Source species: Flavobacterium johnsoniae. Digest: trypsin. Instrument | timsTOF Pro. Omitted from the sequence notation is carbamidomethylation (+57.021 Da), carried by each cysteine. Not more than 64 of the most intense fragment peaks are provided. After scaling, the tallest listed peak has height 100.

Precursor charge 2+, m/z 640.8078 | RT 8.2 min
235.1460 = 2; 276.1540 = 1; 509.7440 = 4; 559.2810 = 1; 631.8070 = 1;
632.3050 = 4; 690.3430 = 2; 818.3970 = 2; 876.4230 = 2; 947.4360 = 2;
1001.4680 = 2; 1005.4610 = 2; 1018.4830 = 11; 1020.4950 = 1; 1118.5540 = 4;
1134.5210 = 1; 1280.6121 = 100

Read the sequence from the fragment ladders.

Precursor m/z = 640.8078, charge = 2+, neutral mass = 1279.601 Da.

y series, read from the C-terminus, starting from water plus a proton (19.018):
y2 276.1540: +257.1362 = a gap that could be A + W, or E + K, or R + T
y(n) 690.3430: +414.1890 = an unresolved gap
y(n) 818.3970: +128.0540 = Q
y(n) 947.4360: +129.0390 = E
y(n) 1018.4830: +71.0470 = A
Difference between MH+ and the last y ion: 262.13 = a gap that could be V + Y

Here is the b series, read from the N-terminus and starting from a proton (1.007):
b(n) 876.4230: +875.4157 = an unresolved gap
b(n) 1005.4610: +129.0380 = E
b(n) 1134.5210: +129.0600 = E
Final b -> MH+ less water: 128.08 = K

Across the two ladders, b 876.4230 to the complement of y 690.3430: 285.15 = a gap that could be E + R, or V + W

From these steps alone: <gap 262.13>AEQ<gap 285.15>EEK.

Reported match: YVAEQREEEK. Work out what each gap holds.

- YV: calculated 262.132, observed 262.13
- RE: calculated 285.144, observed 285.15
Calculated mass 1279.604 Da; observed 1279.601 Da.

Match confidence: confident
Peak labels:
* 235.15 = a2
* 276.15 = y2
* 509.74 = y8^2
* 559.28 = y9^2
* 631.81 = parent-H2O^2
* 632.31 = parent-NH3^2
* 690.34 = y5
* 818.40 = y6
* 876.42 = b7
* 947.44 = y7
* 1001.47 = y8-NH3
* 1005.46 = b8
* 1018.48 = y8
* 1134.52 = b9
* 1280.61 = parent